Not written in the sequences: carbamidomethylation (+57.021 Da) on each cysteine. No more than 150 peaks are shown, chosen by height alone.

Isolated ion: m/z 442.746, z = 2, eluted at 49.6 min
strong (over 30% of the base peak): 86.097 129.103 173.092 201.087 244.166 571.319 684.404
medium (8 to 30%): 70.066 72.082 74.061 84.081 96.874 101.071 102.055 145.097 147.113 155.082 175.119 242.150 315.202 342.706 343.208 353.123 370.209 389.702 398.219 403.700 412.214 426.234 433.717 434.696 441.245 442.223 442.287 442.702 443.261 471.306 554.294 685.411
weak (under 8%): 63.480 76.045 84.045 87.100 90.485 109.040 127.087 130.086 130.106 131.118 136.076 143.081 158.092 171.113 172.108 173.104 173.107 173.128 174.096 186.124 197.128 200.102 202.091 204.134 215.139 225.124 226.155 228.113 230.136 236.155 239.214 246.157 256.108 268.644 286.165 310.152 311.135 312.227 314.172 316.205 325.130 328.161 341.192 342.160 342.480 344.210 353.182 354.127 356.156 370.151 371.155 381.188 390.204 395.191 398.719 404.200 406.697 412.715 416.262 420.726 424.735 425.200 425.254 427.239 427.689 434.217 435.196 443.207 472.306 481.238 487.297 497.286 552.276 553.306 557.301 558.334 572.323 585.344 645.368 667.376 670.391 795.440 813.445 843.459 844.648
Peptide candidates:
1. AEIQQAPK (0.99)
Modifications: none; Molecular formula: C38H65N11O13; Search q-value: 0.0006; Order not fixed by the main ion series: none
Explained peaks: 70.066 -> imm(P); 84.045 -> imm(E-18); 84.081 -> imm(K-17); 86.097 -> imm(L/I); 87.100 -> imm(L/I) M+1; 101.071 -> imm(Q); 102.055 -> imm(E); 129.103 -> y1-18; 130.086 -> y1-17; 130.106 -> y1-18 M+1; 147.113 -> y1; 172.108 -> int. QA-28; 173.092 -> a2; 200.102 -> int. QA; 201.087 -> b2; 202.091 -> b2 M+1; 226.155 -> y2-18; 242.150 -> int. IQ; 244.166 -> y2; 286.165 -> y5(2+); 314.172 -> b3; 315.202 -> y3; 316.205 -> y3 M+1; 328.161 -> int. QQA; 342.706 -> y6(2+); 370.209 -> int. IQQ; 398.219 -> y7-18(2+); 398.719 -> y7-18(2+) M+1; 425.200 -> b4-17; 425.254 -> y4-18; 426.234 -> y4-17; 427.239 -> y4-17 M+1; 441.245 -> int. IQQA; 552.276 -> b5-18; 554.294 -> y5-17; 571.319 -> y5; 572.323 -> y5 M+1; 667.376 -> y6-17; 684.404 -> y6; 685.411 -> y6 M+1; 795.440 -> y7-18; 813.445 -> y7
Likely interfering peptide: TAGKQPTSAAAVAR/3 at m/z 443.58, with 175.119 -> y1; 246.157 -> y2; 416.262 -> y4; 487.297 -> y5; 558.334 -> y6; 645.368 -> y7

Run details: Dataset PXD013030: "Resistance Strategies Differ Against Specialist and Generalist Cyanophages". The peptides come from proteins digested with trypsin. Acquired on Q Exactive with HCD.